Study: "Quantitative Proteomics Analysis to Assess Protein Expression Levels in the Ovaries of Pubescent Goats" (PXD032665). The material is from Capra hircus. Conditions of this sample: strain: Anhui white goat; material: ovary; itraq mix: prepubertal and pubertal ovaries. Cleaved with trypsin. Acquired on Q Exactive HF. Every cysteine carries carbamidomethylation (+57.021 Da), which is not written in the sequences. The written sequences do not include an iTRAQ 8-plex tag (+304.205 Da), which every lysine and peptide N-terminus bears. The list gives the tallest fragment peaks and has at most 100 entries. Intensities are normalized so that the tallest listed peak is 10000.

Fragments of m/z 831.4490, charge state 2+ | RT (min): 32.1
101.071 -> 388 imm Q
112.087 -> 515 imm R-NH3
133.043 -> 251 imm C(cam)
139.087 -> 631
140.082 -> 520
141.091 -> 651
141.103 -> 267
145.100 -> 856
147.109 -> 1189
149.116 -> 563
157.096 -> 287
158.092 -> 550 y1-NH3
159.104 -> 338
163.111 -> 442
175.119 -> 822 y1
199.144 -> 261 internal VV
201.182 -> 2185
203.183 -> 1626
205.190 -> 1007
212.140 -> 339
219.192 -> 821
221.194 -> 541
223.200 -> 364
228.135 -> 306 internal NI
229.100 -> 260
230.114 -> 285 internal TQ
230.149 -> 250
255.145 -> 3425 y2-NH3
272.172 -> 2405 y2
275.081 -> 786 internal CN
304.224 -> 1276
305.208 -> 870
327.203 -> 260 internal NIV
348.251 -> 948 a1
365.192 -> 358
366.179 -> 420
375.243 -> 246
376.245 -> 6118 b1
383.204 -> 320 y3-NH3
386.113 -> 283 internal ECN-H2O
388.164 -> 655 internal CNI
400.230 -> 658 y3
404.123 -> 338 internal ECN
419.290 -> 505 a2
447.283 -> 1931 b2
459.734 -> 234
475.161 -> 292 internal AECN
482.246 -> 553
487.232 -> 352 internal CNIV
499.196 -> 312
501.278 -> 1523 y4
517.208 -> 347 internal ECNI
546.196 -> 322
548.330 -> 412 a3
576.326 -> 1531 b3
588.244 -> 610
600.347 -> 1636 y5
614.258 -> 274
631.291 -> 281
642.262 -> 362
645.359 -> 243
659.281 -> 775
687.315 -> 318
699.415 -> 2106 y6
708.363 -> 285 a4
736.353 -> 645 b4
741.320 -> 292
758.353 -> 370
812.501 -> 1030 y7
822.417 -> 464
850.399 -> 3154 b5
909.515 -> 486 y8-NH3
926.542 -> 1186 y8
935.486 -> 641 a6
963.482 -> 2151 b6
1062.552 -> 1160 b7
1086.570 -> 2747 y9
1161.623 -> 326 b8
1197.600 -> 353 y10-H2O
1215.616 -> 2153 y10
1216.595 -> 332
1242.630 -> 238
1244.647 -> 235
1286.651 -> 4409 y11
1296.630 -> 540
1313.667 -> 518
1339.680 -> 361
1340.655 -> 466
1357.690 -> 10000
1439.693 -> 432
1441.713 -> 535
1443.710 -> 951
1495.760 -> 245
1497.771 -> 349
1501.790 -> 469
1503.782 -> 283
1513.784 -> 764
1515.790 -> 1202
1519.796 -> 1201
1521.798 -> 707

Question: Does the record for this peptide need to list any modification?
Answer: Nope.

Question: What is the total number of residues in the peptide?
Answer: It contains 12 residues.

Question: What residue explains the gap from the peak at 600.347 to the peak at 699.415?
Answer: The peaks are 99.068 apart, matching valine (V) with residue mass 99.068.

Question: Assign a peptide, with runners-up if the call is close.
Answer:
  AAECNIVVTQPR 99%

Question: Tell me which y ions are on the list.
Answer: y1, y2, y3, y4, y5, y6, y7, y8, y9, y10 and y11.

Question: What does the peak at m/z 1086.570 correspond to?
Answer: m/z 1086.570 corresponds to y9, i.e. the last 9 residues (CNIVVTQPR), charge 1+.

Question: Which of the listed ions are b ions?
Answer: b1, b2, b3, b4, b5, b6, b7 and b8.

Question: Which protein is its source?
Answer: ATP-dependent RNA helicase A (DHX9, A0A452F5Z4), residues 432 to 443.